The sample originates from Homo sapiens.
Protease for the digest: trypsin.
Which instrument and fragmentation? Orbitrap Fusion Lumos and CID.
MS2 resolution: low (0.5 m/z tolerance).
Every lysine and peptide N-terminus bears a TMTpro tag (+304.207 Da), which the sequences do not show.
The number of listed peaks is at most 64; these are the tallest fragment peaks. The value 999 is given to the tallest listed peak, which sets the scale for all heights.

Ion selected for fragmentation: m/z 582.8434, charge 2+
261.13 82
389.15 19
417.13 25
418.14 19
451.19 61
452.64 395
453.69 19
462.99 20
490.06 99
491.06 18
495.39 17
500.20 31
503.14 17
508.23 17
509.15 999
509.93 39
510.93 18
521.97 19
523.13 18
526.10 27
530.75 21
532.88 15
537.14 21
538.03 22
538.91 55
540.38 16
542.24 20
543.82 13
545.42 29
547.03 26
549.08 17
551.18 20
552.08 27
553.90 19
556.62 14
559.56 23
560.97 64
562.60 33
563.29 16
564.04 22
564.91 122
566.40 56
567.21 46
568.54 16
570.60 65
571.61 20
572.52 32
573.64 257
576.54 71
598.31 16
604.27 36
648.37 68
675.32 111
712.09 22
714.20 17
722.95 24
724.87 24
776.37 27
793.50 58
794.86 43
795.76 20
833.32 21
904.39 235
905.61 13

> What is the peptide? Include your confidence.
ISVATGALE - 99%

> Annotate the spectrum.
  261.13 y2
  490.06 y5
  491.06 y5 isotope
  573.64 prec-H2O++
  604.27 b3
  675.32 b4
  776.37 b5
  833.32 b6
  904.39 b7

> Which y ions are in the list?
y2 and y5.

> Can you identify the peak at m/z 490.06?
The ion at m/z 490.06 is y5, corresponding to the last 5 residues (TGALE), charge 1+.